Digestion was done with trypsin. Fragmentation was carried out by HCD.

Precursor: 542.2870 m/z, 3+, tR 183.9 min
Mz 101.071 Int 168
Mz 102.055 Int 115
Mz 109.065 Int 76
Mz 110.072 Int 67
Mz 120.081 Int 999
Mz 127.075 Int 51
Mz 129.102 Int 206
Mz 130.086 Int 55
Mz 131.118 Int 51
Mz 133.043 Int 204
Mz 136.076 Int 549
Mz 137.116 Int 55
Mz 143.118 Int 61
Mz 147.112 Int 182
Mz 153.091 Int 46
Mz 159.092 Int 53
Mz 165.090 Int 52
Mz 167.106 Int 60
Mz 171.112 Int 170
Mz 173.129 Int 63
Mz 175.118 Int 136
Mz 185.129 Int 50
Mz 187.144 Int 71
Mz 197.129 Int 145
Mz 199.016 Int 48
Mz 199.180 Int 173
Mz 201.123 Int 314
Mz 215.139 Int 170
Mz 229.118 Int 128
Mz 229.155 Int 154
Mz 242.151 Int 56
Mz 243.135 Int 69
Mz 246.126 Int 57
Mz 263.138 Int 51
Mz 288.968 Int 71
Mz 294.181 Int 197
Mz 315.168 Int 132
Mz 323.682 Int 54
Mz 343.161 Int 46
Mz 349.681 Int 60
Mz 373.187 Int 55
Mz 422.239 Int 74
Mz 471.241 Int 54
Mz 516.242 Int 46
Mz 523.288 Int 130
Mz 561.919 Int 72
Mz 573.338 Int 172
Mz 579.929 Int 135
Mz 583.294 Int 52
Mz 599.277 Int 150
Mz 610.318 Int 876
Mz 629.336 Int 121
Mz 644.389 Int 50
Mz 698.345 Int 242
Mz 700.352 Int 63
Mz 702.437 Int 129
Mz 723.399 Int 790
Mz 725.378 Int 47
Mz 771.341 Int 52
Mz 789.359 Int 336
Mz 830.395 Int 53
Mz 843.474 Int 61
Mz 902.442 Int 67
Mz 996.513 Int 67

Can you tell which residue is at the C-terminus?
K, that is, lysine.

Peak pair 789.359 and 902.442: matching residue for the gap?
Delta = 113.083; match: leucine or isoleucine (L/I) (residue mass 113.084).

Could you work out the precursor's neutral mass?
1623.839 Da. Working: subtract the proton mass 1.00728 from the m/z, then multiply by 3.

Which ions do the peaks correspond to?
- 147.112: y1
- 294.181: y2
- 422.239: y3
- 523.288: y4
- 610.318: y5
- 723.399: y6
- 996.513: y8
- 171.112: b2
- 629.336: b6
- 789.359: b7
- 902.442: b8
- 129.102: y1-H2O
- 130.086: y1-NH3
- 771.341: b7-H2O
- 143.118: a2
- 173.129: LS-CO internal
- 187.144: TL-CO internal
- 197.129: TL-H2O internal
- 201.123: LS internal
- 215.139: TL internal
- 101.071: Imm-Q
- 120.081: Imm-F
- 133.043: Imm-C(cam)

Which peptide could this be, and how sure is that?
1) LGPTLM(ox)C(cam)LLSTQFK 0.99

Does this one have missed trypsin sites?
The peptide contains none.

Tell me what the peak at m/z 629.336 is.
The peak at m/z 629.336 is assigned to b6, which represents the first 6 residues (LGPTLM), charge 1+.

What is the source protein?
Peroxidasin homolog (PXDN, Q92626), residues 1228 to 1241.